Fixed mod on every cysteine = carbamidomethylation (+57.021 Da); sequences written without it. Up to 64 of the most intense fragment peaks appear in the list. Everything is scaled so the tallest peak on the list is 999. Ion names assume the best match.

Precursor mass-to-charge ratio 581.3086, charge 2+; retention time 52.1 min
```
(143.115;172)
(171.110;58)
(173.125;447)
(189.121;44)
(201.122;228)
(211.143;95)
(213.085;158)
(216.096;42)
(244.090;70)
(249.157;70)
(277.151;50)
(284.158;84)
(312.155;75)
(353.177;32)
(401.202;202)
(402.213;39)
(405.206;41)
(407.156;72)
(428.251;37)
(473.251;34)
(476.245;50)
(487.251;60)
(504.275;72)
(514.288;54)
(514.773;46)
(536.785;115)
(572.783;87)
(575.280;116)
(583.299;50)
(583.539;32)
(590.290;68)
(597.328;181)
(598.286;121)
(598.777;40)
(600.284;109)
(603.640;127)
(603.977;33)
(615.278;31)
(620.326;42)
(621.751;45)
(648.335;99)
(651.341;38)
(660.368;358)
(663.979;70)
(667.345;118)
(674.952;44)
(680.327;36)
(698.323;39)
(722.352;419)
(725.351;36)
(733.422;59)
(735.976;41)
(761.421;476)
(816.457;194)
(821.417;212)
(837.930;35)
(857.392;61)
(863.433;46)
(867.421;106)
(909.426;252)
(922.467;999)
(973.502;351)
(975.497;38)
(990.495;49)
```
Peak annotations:
  189.121 y(2)
  401.202 y(4)
  487.251 b(8) 2+
  514.288 y(5)
  536.785 b(9) 2+
  648.335 b(5)
  733.422 a(6)
  761.421 b(6)
  973.502 b(8)
Top candidate: LKNEYLPDVA
ID confidence: 50%
Precursor neutral mass: 1160.603 Da

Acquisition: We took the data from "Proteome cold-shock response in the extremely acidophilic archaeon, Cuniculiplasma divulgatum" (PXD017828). The sample analysed here came from Cuniculiplasma divulgatum. Cells bead-beaten in ammonium bicarbonate with protease inhibitors; RapiGest denaturation, DTT/iodoacetamide, overnight trypsin digestion; glycophosphorylase B standard spiked; nanoACQUITY UPLC with SYNAPT G2-Si label-free quantification. Experimental condition: strain: S5 (JCM 30642T); material: cells; medium: modified DSMZ medium 88. Digestion enzyme: trypsin.